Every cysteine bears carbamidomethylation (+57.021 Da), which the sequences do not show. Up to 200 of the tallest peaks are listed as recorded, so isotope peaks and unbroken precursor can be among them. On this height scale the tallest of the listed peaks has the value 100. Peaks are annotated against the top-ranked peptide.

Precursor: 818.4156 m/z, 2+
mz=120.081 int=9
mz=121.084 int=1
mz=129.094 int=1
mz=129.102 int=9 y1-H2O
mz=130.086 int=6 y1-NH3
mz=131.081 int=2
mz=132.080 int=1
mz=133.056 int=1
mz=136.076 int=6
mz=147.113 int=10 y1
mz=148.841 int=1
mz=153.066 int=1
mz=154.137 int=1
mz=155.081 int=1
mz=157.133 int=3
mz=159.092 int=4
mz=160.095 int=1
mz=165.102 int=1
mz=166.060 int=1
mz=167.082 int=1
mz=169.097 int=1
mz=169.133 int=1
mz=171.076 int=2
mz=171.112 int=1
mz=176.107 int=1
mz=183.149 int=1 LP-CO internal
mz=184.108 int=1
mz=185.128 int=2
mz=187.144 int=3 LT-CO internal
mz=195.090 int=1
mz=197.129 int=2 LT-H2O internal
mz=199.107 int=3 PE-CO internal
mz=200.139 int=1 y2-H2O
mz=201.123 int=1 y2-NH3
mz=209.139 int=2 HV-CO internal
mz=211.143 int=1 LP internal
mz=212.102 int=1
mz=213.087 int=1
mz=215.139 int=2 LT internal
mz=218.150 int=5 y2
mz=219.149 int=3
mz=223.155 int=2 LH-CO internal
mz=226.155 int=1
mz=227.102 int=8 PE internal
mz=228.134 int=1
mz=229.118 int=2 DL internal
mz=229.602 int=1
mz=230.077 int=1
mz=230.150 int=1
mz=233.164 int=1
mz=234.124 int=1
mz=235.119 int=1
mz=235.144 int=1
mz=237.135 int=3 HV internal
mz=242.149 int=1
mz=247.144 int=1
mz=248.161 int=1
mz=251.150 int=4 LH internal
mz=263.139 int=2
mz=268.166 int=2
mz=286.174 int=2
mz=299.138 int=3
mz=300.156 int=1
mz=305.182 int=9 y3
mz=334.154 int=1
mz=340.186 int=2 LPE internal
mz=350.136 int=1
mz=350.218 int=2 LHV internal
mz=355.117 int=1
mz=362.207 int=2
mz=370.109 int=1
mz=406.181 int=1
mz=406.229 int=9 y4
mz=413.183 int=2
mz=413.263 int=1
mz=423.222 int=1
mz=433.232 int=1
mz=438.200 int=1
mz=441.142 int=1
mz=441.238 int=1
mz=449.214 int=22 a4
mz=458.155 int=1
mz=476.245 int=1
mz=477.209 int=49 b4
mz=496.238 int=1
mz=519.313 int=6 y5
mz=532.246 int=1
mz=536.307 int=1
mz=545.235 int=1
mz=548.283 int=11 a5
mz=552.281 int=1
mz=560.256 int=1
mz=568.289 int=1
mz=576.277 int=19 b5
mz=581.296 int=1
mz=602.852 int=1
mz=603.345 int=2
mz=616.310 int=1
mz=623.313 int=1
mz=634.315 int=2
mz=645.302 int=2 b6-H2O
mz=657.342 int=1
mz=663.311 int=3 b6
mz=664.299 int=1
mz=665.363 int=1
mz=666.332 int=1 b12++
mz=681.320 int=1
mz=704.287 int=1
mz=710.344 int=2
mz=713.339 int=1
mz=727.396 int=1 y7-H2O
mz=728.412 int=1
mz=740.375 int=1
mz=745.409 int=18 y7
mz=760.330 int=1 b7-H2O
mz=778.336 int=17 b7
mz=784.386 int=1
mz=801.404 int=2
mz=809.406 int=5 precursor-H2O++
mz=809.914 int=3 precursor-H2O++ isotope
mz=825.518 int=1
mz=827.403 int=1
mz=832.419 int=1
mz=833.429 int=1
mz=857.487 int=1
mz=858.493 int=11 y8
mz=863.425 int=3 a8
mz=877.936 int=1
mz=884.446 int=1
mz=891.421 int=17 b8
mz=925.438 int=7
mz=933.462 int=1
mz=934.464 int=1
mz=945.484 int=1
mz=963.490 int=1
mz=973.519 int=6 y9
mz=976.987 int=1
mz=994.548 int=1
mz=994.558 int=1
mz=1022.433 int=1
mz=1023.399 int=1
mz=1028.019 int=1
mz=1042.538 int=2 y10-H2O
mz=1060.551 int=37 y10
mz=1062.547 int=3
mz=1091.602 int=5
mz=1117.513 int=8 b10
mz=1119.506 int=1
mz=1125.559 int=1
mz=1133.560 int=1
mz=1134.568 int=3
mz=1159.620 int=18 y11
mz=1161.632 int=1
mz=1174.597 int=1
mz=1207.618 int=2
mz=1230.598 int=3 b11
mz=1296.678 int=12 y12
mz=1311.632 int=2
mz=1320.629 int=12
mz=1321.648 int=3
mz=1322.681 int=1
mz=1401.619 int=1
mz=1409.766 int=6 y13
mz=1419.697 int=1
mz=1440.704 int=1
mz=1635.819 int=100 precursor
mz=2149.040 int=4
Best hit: [Gln->pyro-Glu]-QDLHVSDLPELTSAK - very strong
Chemical formula: C71H114N18O26
Calculated mass: 1634.8152 Da
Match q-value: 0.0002
Protein's organism: Nematostella vectensis
Residues whose order the peaks leave open: Q1-D2, P9-E10

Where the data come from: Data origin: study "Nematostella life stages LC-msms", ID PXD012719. Organism: Nematostella vectensis. Protein digestion was performed with trypsin. Instrument of acquisition: Q Exactive. Fragment peaks have been charge-reduced to 1+ wherever their charge could be determined.